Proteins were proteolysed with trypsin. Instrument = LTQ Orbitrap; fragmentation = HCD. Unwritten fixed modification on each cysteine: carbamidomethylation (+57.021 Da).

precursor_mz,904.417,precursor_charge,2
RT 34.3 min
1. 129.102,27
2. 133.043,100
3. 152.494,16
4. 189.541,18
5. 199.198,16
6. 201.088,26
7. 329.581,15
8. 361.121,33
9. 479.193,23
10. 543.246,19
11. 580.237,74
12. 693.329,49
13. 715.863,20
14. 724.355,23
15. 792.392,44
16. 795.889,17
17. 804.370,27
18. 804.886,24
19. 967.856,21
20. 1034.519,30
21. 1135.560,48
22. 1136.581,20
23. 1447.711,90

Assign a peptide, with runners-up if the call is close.
AECPSQTEIVLTGCDK (99%)

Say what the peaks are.
133.043 Imm-C(cam)
1447.711 y13
580.237 y5
693.329 y6
1135.560 y10
792.392 y7
361.121 b3
1034.519 y9
129.102 y1-18
804.370 y14^2
201.088 b2
724.355 y13^2
479.193 y4

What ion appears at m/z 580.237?
Ion y5 is the peak at m/z 580.237: the last 5 residues (TGCDK), charge 1+.

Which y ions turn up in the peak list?
y4, y5, y6, y7, y9, y10, y13 and y14.

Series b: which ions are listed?
b2 and b3.

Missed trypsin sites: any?
None present.